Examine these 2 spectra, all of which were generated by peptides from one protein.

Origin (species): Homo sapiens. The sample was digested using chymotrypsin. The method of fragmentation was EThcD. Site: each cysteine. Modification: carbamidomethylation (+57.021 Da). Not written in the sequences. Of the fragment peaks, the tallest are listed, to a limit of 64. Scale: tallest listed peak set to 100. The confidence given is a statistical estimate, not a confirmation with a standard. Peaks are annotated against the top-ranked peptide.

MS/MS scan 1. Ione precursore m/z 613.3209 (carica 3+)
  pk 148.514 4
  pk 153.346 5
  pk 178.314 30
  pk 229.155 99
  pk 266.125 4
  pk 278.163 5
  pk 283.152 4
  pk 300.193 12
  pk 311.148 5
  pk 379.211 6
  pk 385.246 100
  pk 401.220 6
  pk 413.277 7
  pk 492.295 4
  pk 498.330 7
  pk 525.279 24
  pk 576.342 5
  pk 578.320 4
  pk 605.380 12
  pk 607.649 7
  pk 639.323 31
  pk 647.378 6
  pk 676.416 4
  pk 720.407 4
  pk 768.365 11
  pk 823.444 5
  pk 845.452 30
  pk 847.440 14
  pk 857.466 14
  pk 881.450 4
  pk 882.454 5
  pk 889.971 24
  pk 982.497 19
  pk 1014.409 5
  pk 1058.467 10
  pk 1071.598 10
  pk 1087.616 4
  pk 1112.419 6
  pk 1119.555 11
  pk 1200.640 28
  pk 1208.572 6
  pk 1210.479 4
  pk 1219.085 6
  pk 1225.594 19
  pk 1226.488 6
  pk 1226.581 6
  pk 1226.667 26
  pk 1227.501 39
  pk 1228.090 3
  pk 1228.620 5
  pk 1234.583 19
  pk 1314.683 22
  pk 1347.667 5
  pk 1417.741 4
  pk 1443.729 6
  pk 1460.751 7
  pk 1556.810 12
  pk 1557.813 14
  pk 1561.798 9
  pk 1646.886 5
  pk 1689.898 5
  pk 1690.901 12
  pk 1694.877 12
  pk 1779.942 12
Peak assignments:
* 1087.616 = y9
* 278.163 = z2
* 492.295 = z4
* 605.380 = z5
* 720.407 = z6
* 857.466 = z7
* 1071.598 = z9
* 1200.640 = z10
* 1314.683 = z11
* 1556.810 = z13
* 847.440 = z14++
* 266.125 = b2
* 379.211 = b3
* 1443.729 = b12
* 283.152 = c2
* 525.279 = c4
* 639.323 = c5
* 768.365 = c6
* 881.450 = c7
* 982.497 = c8
* 1119.555 = c9
* 1234.583 = c10
* 1347.667 = c11
* 1460.751 = c12
* 1561.798 = c13
* 1689.898 = c14
* 845.452 = c14++
* 1557.813 = z13+H
* 1694.877 = z14+H
* 607.649 = parent-NH3+++
Sequence: QHLENELTHDIITKF
Certainty: 0.99

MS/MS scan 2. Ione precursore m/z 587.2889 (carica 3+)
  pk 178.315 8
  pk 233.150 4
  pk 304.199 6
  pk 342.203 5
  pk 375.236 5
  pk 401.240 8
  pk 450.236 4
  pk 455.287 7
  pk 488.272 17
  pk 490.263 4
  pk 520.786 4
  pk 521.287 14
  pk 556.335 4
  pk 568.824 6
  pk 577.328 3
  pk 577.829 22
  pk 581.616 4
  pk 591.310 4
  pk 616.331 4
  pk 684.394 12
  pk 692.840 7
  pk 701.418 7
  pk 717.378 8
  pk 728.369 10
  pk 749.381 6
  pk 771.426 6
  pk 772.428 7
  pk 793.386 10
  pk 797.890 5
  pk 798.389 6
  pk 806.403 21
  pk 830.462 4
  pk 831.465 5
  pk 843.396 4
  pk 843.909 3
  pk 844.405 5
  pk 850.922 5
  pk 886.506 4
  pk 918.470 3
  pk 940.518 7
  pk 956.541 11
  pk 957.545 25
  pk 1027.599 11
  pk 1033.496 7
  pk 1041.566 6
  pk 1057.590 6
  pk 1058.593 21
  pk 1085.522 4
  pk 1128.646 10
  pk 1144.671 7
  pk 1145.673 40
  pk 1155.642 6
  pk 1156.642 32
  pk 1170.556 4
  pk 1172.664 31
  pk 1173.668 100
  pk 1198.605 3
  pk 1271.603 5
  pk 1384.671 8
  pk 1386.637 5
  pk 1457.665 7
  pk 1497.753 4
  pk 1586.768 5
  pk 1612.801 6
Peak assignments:
* 450.236 = y4
* 918.470 = z8
* 1033.496 = z9
* 1170.556 = z10
* 1271.603 = z11
* 1386.637 = z12
* 1457.665 = z13
* 793.386 = z14++
* 843.909 = z15++
* 797.890 = b15++
* 304.199 = c3
* 375.236 = c4
* 490.263 = c5
* 591.310 = c6
* 728.369 = c7
* 843.396 = c8
* 1085.522 = c10
* 1198.605 = c11
* 1384.671 = c13
* 692.840 = c13++
* 1497.753 = c14
* 749.381 = c14++
* 806.403 = c15++
* 1586.768 = z14+H
* 581.616 = parent-NH3+++
* 798.389 = b15++ M+1
* 844.405 = z15++ M+1
Sequence: GTKADTHDEILEGLNF
Certainty: 0.99

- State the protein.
  Alpha-1-antitrypsin (SERPINA1, P01009).

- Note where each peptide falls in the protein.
  GTKADTHDEILEGLNF (91-106), QHLENELTHDIITKF (285-299).

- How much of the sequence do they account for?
  31/418 residues (7%).